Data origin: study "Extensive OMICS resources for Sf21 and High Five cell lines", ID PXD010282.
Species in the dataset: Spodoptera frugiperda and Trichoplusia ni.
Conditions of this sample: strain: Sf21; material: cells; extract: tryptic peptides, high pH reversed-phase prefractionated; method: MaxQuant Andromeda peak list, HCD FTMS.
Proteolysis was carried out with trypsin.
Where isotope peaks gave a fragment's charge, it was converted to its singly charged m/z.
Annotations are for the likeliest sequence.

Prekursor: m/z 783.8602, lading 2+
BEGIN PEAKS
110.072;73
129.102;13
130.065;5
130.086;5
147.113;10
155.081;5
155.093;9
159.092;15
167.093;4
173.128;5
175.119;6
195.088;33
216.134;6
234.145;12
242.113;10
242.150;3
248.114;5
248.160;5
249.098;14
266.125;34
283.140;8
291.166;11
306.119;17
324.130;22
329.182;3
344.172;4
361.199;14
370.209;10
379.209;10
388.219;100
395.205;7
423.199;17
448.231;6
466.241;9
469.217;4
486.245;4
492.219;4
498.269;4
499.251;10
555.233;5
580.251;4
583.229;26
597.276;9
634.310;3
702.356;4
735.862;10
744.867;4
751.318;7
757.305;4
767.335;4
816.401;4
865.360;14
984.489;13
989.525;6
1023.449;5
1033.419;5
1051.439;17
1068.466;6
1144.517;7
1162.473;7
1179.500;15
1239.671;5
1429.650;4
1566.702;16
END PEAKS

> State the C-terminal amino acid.
Lysine, written K.

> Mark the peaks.
  147.113 y1 +K
  234.145 y2 +S
  291.166 y3 +G
  388.219 y4 +P
  702.356 y6 +WQ
  816.401 y7 +N
  984.489 y9 +PA
  1144.517 y10 +C(+57.02)
  1429.650 y13 +GEV
  195.088 b2 +HG
  324.130 b3 +E
  423.199 b4 +V
  583.229 b5 +C(+57.02)
  751.318 b7 +PA
  865.360 b8 +N
  1051.439 b9 +W
  1179.500 b10 +Q
  129.102 y1-H2O
  130.086 y1-NH3
  216.134 y2-H2O
  370.209 y4-H2O
  498.269 y5-H2O
  499.251 y5-NH3
  306.119 b3-H2O
  1162.473 b10-NH3
  167.093 a2
  395.205 a4
  555.233 a5
  1023.449 a9
  1566.702 p
  155.081 internal-PG
  242.113 internal-PGS
  283.140 internal-PAN
  469.217 internal-PANW
  597.276 internal-PANWQ
  110.072 imm H
  159.092 imm W

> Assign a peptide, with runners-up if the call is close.
HGEVC(+57.02)PANWQPGSK - near certain, 99%

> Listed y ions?
y1, y2, y3, y4, y6, y7, y9, y10 and y13.

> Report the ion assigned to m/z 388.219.
The ion at m/z 388.219 is y4, corresponding to the last 4 residues (PGSK), charge 1+.

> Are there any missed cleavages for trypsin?
Missed cleavages: none.

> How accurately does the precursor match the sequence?
Computed m/z 783.8595, giving +0.9 ppm error.